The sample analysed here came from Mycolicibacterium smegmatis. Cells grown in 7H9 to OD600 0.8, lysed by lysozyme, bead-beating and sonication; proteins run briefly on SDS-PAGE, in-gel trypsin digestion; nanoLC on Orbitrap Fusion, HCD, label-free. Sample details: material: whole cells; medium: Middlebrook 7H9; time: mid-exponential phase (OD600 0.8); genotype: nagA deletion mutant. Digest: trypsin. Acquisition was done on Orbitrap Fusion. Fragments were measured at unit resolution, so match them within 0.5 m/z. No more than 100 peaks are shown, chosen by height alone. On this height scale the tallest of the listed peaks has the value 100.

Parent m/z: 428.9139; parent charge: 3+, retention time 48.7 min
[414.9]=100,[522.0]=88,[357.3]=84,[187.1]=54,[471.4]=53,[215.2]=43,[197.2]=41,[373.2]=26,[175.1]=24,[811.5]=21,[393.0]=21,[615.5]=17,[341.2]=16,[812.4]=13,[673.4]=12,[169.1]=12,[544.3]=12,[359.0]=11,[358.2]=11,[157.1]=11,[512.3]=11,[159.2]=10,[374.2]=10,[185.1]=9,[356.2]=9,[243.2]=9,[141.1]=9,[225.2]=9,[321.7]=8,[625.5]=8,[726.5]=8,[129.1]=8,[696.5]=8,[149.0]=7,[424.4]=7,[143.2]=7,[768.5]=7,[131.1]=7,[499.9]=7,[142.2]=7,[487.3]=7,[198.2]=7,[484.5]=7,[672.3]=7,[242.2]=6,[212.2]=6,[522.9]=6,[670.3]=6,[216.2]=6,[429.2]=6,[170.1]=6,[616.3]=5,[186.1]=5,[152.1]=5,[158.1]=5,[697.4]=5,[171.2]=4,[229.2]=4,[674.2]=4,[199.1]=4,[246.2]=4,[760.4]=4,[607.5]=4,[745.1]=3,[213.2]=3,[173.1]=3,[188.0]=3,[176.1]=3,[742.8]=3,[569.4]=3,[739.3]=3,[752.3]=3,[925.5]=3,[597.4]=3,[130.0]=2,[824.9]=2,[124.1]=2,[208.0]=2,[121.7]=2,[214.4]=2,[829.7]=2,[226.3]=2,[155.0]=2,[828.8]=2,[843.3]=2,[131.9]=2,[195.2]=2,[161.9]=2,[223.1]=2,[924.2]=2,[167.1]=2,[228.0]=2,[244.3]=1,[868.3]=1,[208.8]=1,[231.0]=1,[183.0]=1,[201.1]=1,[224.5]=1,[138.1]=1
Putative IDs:
- ELTIDALRPTR [0.99]
PTMs: none; Intensity explained: 55%; Bonds covered: 7 of 10; Source protein: L-lactate 2-monooxygenase (MSMEI_3870, I7FNP4); Residues: 384-394; Species: Mycolicibacterium smegmatis; Observed mass: 1283.720 Da
Assigned peaks: 157.1 y1-18, 175.1 y1, 187.1 y3^2, 215.2 a2, 225.2 b2-18, 243.2 b2, 321.7 y5^2, 356.2 y3-17, 357.3 y6^2, 373.2 y3, 414.9 y7^2, 471.4 y8^2, 512.3 y4-17, 522.0 y9^2, 625.5 y5-17 or b6-18, 811.5 y7-17, 812.4 y7-17 M+1